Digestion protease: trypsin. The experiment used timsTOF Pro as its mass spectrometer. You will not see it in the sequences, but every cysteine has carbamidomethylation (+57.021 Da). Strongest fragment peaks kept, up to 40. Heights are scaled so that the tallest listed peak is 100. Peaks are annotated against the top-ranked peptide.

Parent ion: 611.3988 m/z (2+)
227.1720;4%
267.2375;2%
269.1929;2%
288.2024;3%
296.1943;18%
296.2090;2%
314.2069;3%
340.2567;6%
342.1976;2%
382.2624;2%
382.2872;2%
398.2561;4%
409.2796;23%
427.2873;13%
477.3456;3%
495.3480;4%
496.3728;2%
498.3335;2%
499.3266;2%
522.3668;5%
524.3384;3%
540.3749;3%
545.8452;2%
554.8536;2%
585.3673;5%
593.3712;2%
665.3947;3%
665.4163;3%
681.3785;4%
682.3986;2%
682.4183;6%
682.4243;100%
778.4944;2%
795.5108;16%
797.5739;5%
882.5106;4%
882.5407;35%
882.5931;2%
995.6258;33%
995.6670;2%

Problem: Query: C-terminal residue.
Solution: Arginine, R.

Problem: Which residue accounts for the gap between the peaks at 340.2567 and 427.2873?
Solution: Observed difference: 87.0306. Matching residue: serine (S). Residue mass: 87.0320.

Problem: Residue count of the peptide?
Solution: A total of 11 residues.

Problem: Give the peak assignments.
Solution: 288.2024 (y2 +LR), 498.3335 (y4 +PI), 585.3673 (y5 +S), 682.4243 (y6 +P), 795.5108 (y7 +L), 398.2561 (y7 2+), 882.5407 (y8 +S), 995.6258 (y9 +L), 554.8536 (y10 2+ +I), 227.1720 (b2 +LI), 340.2567 (b3 +L), 427.2873 (b4 +S), 540.3749 (b5 +L), 665.3947 (y6-NH3), 778.4944 (y7-NH3), 545.8452 (y10-H2O 2+), 409.2796 (b4-H2O), 522.3668 (b5-H2O), 296.1943 (internal ILS-H2O), 314.2069 (internal ILS)

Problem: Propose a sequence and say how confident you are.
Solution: LILSLPSPILR, 99%